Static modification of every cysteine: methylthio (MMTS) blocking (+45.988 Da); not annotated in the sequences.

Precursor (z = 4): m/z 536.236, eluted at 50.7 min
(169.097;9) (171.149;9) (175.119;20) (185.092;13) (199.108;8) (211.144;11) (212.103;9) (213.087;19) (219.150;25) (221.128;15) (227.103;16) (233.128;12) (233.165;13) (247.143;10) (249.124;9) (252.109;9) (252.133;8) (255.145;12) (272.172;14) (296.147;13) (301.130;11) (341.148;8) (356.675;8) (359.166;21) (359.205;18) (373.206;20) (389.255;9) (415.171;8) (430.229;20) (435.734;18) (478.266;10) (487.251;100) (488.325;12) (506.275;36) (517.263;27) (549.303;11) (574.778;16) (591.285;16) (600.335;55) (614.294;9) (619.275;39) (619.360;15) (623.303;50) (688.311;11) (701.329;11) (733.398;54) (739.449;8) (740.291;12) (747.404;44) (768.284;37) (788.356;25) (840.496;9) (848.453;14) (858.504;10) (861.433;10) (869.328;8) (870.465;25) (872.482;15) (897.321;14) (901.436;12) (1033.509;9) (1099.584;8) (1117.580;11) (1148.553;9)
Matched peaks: {"y1": 175.119, "y2": 272.172, "y3": 359.205, "y4": 506.275, "y5": 619.360, "y6": 733.398, "y7": 870.465, "y7(2+)": 435.734, "y8": 1033.509, "y8(2+)": 517.263, "y9": 1148.553, "y9(2+)": 574.778, "y10(2+)": 623.303, "b3": 359.166, "b5": 619.275, "b6": 768.284, "b7": 897.321, "y2-NH3": 255.145, "y10-H2O(2+)": 614.294, "a5": 591.285, "a6": 740.291, "a7": 869.328, "internal YHN": 415.171}
ID: DSRPYCEPDYHNLFSPR (prob. 0.99)
Formula: C93H132N26O29S2
Theoretical neutral mass: 2140.9095 Da
Explained intensity: 43%
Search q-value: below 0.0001
Observed mass: 2140.915 Da
Order taken from the database: D1-R3, P4-Y5

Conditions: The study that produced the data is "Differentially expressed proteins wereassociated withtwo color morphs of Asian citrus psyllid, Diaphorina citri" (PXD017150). Derived from Diaphorina citri. Protein digestion was performed with trypsin. The mass spectrometer was Q Exactive.